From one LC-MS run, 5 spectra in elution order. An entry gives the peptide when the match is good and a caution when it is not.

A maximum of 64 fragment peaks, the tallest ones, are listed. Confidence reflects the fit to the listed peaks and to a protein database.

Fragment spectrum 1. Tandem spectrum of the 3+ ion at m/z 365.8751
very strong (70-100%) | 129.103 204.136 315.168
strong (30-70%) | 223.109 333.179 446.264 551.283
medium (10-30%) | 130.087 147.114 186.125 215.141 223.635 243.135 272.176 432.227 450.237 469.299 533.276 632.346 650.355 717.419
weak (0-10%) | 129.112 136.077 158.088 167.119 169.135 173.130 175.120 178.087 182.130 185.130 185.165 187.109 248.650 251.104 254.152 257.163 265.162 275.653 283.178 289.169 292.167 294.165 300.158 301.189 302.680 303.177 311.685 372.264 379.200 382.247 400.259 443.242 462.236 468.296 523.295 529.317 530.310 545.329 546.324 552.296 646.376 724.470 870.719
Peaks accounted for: 147.114 (y1 +K), 204.136 (y2 +G), 333.179 (y3 +E), 446.264 (y4 +I), 223.635 (y4++), 545.329 (y5 +V), 646.376 (y6 +T), 717.419 (y7 +A), 251.104 (b2 +SY), 379.200 (b3 +K), 450.237 (b4 +A), 551.283 (b5 +T), 650.355 (b6 +V), 129.103 (y1-H2O), 130.087 (y1-NH3), 186.125 (y2-H2O), 187.109 (y2-NH3), 315.168 (y3-H2O), 158.088 (y3-H2O++), 432.227 (b4-H2O), 533.276 (b5-H2O), 632.346 (b6-H2O), 223.109 (a2), 215.141 (int IE-CO), 243.135 (int IE), 283.178 (int KAT-H2O), 292.167 (int YK), 300.158 (int IEG), 301.189 (int KAT), 400.259 (int KATV), 136.077 (Y immonium)
Putative peptide: SYKATVIEGK 0.99
Formula: C49H82N12O16; Precursor error: +5.7 ppm; Matched intensity: 83%; Cleavages seen: 8 of 9; Protein: Calsyntenin-1 (CLSTN1, O94985); Neutral mass: 1094.603 Da

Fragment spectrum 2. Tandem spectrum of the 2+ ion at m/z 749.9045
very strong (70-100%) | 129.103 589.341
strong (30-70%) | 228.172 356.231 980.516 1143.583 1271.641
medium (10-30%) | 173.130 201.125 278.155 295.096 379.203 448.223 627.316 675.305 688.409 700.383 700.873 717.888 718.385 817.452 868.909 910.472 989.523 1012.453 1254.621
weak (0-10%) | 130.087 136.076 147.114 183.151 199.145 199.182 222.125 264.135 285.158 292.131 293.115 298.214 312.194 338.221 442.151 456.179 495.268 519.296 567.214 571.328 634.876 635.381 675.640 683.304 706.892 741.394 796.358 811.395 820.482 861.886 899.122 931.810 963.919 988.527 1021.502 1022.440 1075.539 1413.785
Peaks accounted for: 147.114 (y1 +K), 278.155 (y2 +M), 379.203 (y3 +T), 589.341 (y5 +PI), 688.409 (y6 +V), 817.452 (y7 +E), 980.516 (y8 +Y), 1143.583 (y9 +Y), 1271.641 (y10 +Q), 228.172 (b2 +VK), 356.231 (b3 +Q), 519.296 (b4 +Y), 811.395 (b6 +YE), 910.472 (b7 +V), 129.103 (y1-H2O), 130.087 (y1-NH3), 571.328 (y5-H2O), 1254.621 (y10-NH3), 627.316 (y10-H2O++), 338.221 (b3-H2O), 989.523 (b8-H2O), 741.394 (parent-NH3++), 264.135 (int QY-CO), 292.131 (int QY), 293.115 (int YE), 312.194 (int PIT), 456.179 (int YYE), 136.076 (Y immonium)
Putative peptide: VKQYYEVPITMK 0.99
Formula: C70H111N15O19S; Precursor error: +2.9 ppm; Matched intensity: 65%; Cleavages seen: 9 of 11; Protein: Coiled-coil domain-containing protein 80 (CCDC80, Q76M96); Neutral mass: 1497.794 Da

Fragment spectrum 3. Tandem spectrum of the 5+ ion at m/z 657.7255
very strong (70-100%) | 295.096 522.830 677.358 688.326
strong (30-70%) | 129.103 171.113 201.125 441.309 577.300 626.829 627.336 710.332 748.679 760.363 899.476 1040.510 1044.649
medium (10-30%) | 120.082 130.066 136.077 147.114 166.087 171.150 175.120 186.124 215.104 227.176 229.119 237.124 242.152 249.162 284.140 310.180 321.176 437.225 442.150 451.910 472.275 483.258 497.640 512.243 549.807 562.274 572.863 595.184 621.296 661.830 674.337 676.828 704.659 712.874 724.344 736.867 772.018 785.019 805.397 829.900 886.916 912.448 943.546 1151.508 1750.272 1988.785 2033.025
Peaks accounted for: 175.120 (y1 +R), 912.448 (y7), 1040.510 (y8 +Q), 577.300 (y9++ +L), 626.829 (y10++ +V), 677.358 (y11++ +T), 451.910 (y11+++), 712.874 (y12++ +A), 760.363 (y19+++), 186.124 (b2 +GK), 688.326 (b13++), 736.867 (b14++ +P), 829.900 (b15++ +W), 886.916 (b16++ +N), 512.243 (y8-NH3++), 136.077 (Y immonium), 627.336 (y10++ isotope)
Putative peptide: GKASTDTMGRPC[Carbamidomethyl]LPWNSATVLQQTYHAHR as its M+1 isotope 0.90
Formula: C140H219N45O43S2; Matched intensity: 34%; Cleavages seen: 13 of 28; Protein: Urokinase-type plasminogen activator (PLAU, P00749); Neutral mass: 3283.591 Da (M+1 peak)

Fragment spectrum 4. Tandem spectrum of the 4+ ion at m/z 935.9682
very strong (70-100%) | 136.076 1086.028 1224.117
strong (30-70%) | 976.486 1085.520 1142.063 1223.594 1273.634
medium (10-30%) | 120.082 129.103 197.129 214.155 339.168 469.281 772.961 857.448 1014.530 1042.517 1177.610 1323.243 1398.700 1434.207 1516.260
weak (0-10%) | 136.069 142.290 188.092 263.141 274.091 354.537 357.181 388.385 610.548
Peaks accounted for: 976.486 (y16++), 1085.520 (y18++ +SM), 1142.063 (y19++ +L), 1223.594 (y20++ +Y), 469.281 (b4), 129.103 (y1-H2O), 339.168 (b3-NH3), 857.448 (b7-NH3), 1014.530 (b9-H2O), 214.155 (a2), 263.141 (int YV), 357.181 (int NLE), 120.082 (F immonium), 136.076 (Y immonium), 1086.028 (y18++ isotope)
Putative peptide: QINLELYASYVYLSMSYYFDRDDVALKNFAK as its M+1 isotope 0.60
Neutral mass: 3739.844 Da (M+1 peak)

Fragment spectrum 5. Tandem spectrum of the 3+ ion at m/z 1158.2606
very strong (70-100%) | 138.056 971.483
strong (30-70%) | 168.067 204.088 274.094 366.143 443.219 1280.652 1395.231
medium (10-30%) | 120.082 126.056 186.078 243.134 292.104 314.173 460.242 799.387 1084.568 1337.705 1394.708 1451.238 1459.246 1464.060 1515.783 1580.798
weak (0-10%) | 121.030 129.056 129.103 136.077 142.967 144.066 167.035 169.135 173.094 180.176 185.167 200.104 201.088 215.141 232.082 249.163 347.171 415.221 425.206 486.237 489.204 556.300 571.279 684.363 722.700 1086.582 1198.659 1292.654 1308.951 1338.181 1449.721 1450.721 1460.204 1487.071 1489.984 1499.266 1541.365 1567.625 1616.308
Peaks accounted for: 460.242 (y4), 971.483 (y9), 1084.568 (y10 +I), 1280.652 (y22++), 1394.708 (y24++ +DI), 243.134 (b2 +IE), 314.173 (b3 +A), 443.219 (b4 +E), 556.300 (b5 +L), 684.363 (b6 +Q), 799.387 (b7 +D), 129.103 (y1-H2O), 173.094 (y3-H2O++), 571.279 (y5-NH3), 1449.721 (y25-H2O++), 425.206 (b4-H2O), 215.141 (a2), 415.221 (a4), 136.077 (Y immonium)
Putative peptide: IEAELQDIC[Carbamidomethyl]NDVLELLDKYLIPNATQPESK as its M+1 isotope 0.70; else IEAELQDIC[Carbamidomethyl]N[Deamidated]DVLELLDKYLIPNATQPESK 0.20
Protein: 14-3-3 protein beta/alpha (YWHAB, P31946); Neutral mass: 3471.760 Da (M+1 peak)

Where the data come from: Sampled organism(s): Homo sapiens. Serum-free conditioned medium was filtered, concentrated (10 kDa cutoff), dissolved in urea/thiourea, reduced, alkylated, trypsin digested and desalted on C18 StageTips. 4 h gradient on a 50 cm C18 EasySpray column, Q Exactive top10 DDA. Sample conditions: strain: MDA-MB-231 bone tropic 1833 subclone; material: conditioned medium (secretome); treatment: hypoxia (1% oxygen); time: 24 h; medium: serum-free DMEM; method: label-free. Enzyme: trypsin. Fragmentation type: HCD.